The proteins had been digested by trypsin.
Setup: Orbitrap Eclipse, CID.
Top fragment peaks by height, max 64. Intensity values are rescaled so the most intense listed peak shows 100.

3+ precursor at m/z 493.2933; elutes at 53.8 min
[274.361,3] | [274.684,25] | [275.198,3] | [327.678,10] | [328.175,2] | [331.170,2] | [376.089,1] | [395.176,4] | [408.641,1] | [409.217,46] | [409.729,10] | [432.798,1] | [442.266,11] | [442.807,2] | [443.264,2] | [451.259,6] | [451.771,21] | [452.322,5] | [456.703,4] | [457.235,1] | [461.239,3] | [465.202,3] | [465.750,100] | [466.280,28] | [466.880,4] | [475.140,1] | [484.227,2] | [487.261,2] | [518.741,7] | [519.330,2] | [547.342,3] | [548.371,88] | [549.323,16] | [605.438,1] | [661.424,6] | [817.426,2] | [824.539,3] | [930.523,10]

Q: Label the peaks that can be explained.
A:
| m/z | ion |
|---|---|
| 548.37 | y2 +PK(tmtpro) |
| 274.68 | y2 2+ |
| 824.54 | y4 +YL |
| 442.27 | b1 +(tmtpro)-H |
| 327.68 | b3 2+ +PD |
| 817.43 | b4 +Y |
| 409.22 | b4 2+ |
| 930.52 | b5 +L |
| 465.75 | b5 2+ |
| 328.18 | b3 2+ iso1 |
| 443.26 | b1 iso1 |

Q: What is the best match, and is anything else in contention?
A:
1. (tmtpro)-HPDYLPK(tmtpro): 95%

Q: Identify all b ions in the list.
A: b1, b3, b4 and b5.